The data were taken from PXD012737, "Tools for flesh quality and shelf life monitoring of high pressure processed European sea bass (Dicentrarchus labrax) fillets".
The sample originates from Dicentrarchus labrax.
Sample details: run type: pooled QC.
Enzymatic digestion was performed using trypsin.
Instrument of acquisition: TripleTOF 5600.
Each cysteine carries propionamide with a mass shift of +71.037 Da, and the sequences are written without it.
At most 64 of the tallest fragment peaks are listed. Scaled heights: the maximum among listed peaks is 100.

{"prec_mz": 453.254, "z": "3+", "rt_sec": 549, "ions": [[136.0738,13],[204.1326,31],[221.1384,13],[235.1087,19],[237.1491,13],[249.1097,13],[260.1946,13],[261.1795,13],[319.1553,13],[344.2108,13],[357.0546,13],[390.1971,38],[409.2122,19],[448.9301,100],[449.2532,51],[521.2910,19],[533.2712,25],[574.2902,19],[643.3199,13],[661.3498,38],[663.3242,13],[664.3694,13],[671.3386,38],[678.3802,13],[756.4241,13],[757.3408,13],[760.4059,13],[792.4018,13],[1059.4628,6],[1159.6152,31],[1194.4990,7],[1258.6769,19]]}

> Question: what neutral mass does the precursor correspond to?
Using (m/z − 1.00728) × 3, the mass is 1356.740 Da.

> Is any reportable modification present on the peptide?
No, none.

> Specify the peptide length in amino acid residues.
Residues: 13.

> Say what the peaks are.
204.1326 = y2 | 319.1553 = y3 | 390.1971 = y4 | 661.3498 = y7 | 760.4059 = y8 | 1159.6152 = y11 | 1258.6769 = y12 | 136.0738 = imm. Y

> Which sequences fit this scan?
VVVHYVGTLADGK (confidence 99%)

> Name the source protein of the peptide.
peptidylprolyl isomerase (LOC127377443, A0A8C4IBI9), residues 23 to 35.

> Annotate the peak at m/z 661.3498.
Ion: y7. m/z: 661.3498. Corresponds to the last 7 residues (GTLADGK), charge 1+.

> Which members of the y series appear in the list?
y2, y3, y4, y7, y8, y11 and y12.

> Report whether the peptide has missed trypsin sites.
No, none.